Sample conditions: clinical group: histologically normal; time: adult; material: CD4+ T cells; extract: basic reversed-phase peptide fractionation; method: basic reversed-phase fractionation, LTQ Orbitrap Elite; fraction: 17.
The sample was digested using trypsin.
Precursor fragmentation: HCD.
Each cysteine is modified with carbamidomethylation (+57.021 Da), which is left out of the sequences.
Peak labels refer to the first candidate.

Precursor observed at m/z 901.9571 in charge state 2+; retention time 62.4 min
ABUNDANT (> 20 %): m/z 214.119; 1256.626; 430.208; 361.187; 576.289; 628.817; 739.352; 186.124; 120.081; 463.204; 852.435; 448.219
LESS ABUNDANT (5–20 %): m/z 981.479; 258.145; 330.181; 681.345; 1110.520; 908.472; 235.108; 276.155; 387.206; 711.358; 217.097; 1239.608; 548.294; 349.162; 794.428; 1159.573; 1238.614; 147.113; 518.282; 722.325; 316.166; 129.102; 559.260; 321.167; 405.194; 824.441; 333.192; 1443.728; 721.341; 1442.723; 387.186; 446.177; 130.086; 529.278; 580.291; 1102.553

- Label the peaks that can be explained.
  y1 at 147.113, y2 at 276.155, y3 at 405.194, y4 at 518.282, y5 at 681.345, y6 at 794.428, y7 at 908.472, y9 at 1102.553, y10 at 1159.573, y10(2+) at 580.291, y11 at 1256.626, y11(2+) at 628.817, y13 at 1442.723, b2 at 214.119, b3 at 361.187, b4 at 448.219, y1-H2O at 129.102, y1-NH3 at 130.086, y2-H2O at 258.145, y3-H2O at 387.186, y11-H2O at 1238.614, y11-NH3 at 1239.608, b4-H2O at 430.208, b5-H2O at 529.278, a2 at 186.124, a3 at 333.192, internal-FS-H2O at 217.097, internal-FS at 235.108, internal-PGGH at 349.162, internal-PGGHN at 463.204, internal-PGGHNL at 576.289, immonium F at 120.081, y13+i at 1443.728

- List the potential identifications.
  - [Carbamyl]-GIFSVPGGHNLYLEEK (high)

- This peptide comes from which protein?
  Guanylate-binding protein 4 (GBP4, Q96PP9), residues 439 to 454.

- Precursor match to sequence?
  Compared with the calculated m/z (901.9572), the error amounts to -0.1 ppm.

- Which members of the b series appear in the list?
  b2, b3 and b4.